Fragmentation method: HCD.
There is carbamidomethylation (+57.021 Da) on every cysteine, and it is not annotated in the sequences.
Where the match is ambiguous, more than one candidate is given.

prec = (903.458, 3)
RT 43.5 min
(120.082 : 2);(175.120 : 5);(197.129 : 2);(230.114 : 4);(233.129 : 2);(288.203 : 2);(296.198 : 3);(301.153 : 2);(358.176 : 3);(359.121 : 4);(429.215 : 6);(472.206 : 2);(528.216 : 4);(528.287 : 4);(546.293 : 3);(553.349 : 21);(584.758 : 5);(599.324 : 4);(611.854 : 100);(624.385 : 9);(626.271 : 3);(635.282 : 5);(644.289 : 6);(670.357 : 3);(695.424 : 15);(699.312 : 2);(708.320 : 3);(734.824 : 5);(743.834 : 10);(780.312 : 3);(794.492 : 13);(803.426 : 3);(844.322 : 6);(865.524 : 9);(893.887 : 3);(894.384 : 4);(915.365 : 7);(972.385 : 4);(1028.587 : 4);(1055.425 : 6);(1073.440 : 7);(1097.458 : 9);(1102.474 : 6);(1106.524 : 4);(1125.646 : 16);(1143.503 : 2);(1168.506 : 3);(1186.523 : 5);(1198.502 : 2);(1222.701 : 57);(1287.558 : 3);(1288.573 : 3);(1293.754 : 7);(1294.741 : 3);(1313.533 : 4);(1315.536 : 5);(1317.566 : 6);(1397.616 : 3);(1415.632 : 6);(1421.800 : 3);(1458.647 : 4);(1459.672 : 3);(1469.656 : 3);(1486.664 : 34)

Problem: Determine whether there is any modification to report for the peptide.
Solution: No, there is none to report.

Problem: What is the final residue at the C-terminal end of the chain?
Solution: It is arginine (R).

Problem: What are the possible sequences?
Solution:
1) GGYHGDEGAAGTITQAPPYAVAAPPLAR | 0.99

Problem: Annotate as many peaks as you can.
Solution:
ion	m/z
y12^2	611.854
y12	1222.701
b16	1486.664
y5	553.349
y11	1125.646
y7	695.424
y8	794.492
b16^2	743.834
y6	624.385
y9	865.524
b10	915.365
b12	1073.440
b14^2	644.289
int. APPY	429.215
b9	844.322
b15	1415.632
b12-H2O	1055.425
b13-H2O^2	584.758
b16-H2O^2	734.824
b14-H2O^2	635.282
y1	175.120
b13	1186.523
b12-H2O^2	528.216
int. TQ	230.114
y10	1028.587
int. PPYAVA	599.324
b11	972.385
int. PPYAV	528.287
int. GDEG	359.121
int. PPY	358.176
b13-H2O	1168.506
b14 13C	1288.573
b14	1287.558
y14	1421.800
b15-H2O	1397.616
b15^2	708.320
int. TQA	301.153
b15-H2O^2	699.312

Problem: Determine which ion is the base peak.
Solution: The ion at m/z 611.854 is y12^2, corresponding to the last 12 residues (PPYAVAAPPLAR), charge 2+.

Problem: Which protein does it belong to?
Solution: Cdc42 effector protein 4 (CDC42EP4, Q9H3Q1), residues 237 to 264.